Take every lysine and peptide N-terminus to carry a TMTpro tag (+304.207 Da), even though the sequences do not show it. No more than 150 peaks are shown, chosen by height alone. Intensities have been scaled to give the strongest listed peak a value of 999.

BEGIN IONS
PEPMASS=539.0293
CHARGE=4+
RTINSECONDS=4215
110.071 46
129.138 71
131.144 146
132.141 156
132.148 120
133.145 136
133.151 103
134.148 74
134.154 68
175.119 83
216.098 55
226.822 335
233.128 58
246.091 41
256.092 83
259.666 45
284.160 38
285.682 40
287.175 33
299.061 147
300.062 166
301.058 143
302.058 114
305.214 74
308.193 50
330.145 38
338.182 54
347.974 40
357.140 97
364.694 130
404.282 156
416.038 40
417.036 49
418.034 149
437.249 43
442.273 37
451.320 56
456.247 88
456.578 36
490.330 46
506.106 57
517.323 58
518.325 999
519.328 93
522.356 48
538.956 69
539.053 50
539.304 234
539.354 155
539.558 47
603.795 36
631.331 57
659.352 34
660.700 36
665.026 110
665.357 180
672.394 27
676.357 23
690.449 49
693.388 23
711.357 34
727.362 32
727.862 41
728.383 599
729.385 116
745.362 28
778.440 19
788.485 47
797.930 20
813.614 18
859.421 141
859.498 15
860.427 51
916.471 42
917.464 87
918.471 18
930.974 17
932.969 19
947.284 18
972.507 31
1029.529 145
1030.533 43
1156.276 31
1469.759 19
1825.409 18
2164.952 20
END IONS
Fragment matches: y1+ 175.119, y2+ 338.182, y3+ 437.249, y5+ 631.331, y6+ 728.383, y6++ 364.694, y7+ 859.421, y8+ 972.507, y9+ 1029.529, b1+ 404.282, b2+ 518.325, b4+ 778.440, y6-NH3+ 711.357, a2+ 490.330, int SAG 216.098, int GMG 246.091, H immonium 110.071, intact tag 305.214, reporter 129.138, reporter 131.144, reporter 132.141, reporter 132.148, reporter 133.145, reporter 133.151, reporter 134.148, reporter 134.154, b2+ isotope 519.328, y6+ isotope 729.385, y7+ isotope 860.427, y9+ isotope 1030.533
Rank 1: VNPYSAGMGLMPGHVYR
Certainty: 99%
Alternatives: none
Modifications: only the fixed ones | Elemental formula: C90[13C]7H150N24[15N]2O25S2 | Theoretical neutral mass: 2152.0882 Da | Error: -0.1 ppm | Explained intensity: 52% | Neutral mass: 2152.088 Da | Order taken from the database: P3-Y4, S5-M8, G13-H14

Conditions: The protease used was trypsin. The spectra were recorded on Orbitrap Fusion Lumos.